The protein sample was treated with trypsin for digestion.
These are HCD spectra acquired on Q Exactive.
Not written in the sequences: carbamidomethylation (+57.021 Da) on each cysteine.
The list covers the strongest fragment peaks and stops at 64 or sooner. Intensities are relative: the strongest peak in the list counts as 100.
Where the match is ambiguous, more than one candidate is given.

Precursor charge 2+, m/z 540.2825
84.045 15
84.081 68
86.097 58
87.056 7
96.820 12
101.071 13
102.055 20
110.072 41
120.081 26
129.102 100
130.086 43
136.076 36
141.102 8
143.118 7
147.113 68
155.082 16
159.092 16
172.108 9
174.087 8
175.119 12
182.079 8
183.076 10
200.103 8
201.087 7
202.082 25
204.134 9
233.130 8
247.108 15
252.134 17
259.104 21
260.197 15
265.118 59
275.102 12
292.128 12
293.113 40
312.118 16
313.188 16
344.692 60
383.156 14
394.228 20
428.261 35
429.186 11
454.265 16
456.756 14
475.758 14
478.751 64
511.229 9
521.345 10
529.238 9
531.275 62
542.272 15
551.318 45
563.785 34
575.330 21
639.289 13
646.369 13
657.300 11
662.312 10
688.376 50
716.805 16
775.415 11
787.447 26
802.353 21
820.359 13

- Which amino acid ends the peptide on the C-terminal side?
  Lysine, i.e. K.

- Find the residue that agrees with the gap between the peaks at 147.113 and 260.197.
  A residue mass of 113.084, that of leucine or isoleucine (L/I), matches the observed gap of 113.084.

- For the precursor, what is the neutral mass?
  1078.550 Da, i.e. (m/z − 1.00728) × 2.

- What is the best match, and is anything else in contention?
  {"EYVHGAYLK": "fairly confident, 90%"}

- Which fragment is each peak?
  84.045,imm(E-H2O)
84.081,imm(K-NH3)
86.097,imm(L/I)
102.055,a1
110.072,imm(H)
129.102,y1-H2O
130.086,y1-NH3
136.076,imm(Y)
147.113,y1
260.197,y2
265.118,a2
275.102,b2-H2O
292.128,int. GAY
293.113,b2
344.692,y6 2+
394.228,y7 2+
429.186,int. HGAY
475.758,y8 2+
511.229,b4-H2O
529.238,b4
531.275,p-H2O 2+
551.318,y5
639.289,b6-H2O
657.300,b6
688.376,y6
787.447,y7
802.353,b7-H2O
820.359,b7

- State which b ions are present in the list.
  b2, b4, b6 and b7.

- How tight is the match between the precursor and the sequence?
  Using the theoretical m/z of 540.2796, one obtains an error of +5.3 ppm.